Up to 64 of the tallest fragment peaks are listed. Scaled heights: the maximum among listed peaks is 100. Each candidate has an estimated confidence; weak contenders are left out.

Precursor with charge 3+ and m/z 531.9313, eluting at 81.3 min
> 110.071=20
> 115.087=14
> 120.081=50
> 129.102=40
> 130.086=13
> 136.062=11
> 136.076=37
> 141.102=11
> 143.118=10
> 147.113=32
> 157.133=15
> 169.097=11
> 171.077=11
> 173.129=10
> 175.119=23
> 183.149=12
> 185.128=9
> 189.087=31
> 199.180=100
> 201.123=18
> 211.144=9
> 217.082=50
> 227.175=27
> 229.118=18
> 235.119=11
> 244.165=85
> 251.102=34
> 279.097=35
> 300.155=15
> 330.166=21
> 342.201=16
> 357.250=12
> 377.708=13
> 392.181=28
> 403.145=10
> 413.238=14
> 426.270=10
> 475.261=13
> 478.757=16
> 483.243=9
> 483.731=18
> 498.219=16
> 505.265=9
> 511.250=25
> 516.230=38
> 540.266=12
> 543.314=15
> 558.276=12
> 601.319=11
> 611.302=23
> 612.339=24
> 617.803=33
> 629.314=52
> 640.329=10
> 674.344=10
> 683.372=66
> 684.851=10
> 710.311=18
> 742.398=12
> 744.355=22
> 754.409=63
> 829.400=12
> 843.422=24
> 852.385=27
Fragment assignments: y1 = 147.113, y2 = 244.165, y3 = 357.250, y5 = 543.314, y6 = 710.311, y8 = 852.385, y9²⁺ = 483.243, b2 = 217.082, b3 = 330.166, b5 = 558.276, b6 = 629.314, b7 = 742.398, y1-H2O = 129.102, y1-NH3 = 130.086, y6-H3PO4 = 612.339, y7-H3PO4 = 683.372, y8-H3PO4 = 754.409, y8-H3PO4²⁺ = 377.708, b5-H2O = 540.266, b6-H2O = 611.302, a2 = 189.087, a6 = 601.319, internal-IDA = 300.155, internal-LID = 342.201, internal-LIDA = 413.238
Matches:
#1 SELIDAIAAS(+79.97)ADIPK, 0.99
PTMs: phosphorylation on S10
Calculated monoisotopic mass: 1592.7699 Da
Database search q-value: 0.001
Protein match: DNA-binding protein HU-beta (hupB, P05384)
Species: Pseudomonas aeruginosa
Observed mass: 1592.772 Da

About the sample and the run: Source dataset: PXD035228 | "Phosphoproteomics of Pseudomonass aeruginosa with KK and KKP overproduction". The sample was obtained from Pseudomonas aeruginosa PAO1. Sample details: strain: PAO1; genotype: overexpression of pfkA-pfkB-pfpC (KKP) from pHERD20T; treatment: L-arabinose induction; medium: LB with ampicillin. The proteins were cleaved with trypsin. The mass spectrometer used was Q Exactive HF, with HCD as the fragmentation method.